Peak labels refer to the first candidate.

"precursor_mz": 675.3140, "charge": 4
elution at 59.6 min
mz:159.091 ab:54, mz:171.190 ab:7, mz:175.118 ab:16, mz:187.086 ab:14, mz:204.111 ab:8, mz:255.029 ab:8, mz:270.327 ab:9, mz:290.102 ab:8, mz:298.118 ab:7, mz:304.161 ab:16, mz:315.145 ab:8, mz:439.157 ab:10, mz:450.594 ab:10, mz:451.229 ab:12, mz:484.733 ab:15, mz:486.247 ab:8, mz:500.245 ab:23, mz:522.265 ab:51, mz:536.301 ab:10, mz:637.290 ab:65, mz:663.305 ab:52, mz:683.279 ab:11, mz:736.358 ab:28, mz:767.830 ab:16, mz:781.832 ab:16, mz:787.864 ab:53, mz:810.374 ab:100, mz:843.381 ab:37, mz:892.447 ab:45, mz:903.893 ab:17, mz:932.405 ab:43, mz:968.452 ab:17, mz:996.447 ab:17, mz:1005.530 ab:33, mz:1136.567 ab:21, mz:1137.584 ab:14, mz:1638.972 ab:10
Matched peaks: y1 at 175.118 | y2 at 304.161 | y3 at 451.229 | y4 at 522.265 | y5 at 637.290 | y6 at 736.358 | y8 at 892.447 | y9 at 1005.530 | y10 at 1136.567 | y14++ at 787.864 | b4 at 500.245 | b5 at 663.305 | b6 at 810.374 | b7 at 996.447 | b12++ at 781.832 | b14++ at 903.893 | b15++ at 932.405 | y15-NH3++ at 843.381 | a7 at 968.452 | int(WQ) at 315.145 | int(GDEH) at 439.157 | immonium W at 159.091
Assignment: LRDDYFWQGDEHMIGVVDAFER (99%)
Modifications: none; Theoretical neutral mass: 2697.2282 Da; Error: -0.5 ppm; Cleavages seen: 15 of 21; Precursor neutral mass: 2697.227 Da; Order not shown by the fragments: L1-D4, G9-H12

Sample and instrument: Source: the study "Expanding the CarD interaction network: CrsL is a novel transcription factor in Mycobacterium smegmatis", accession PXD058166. The sample material stems from Mycolicibacterium smegmatis. Experimental condition: material: cells; genotype: ApeB-FLAG; treatment: anhydrotetracycline induction; dose: 10 ng/mL anhydrotetracycline; time: stationary phase (24 h); medium: Middlebrook 7H9 with 0.2% glycerol and 0.05% Tween 80; extract: anti-FLAG immunoprecipitation eluate. The proteins underwent trypsin digestion. Instrument = Orbitrap Fusion Lumos; fragmentation = HCD.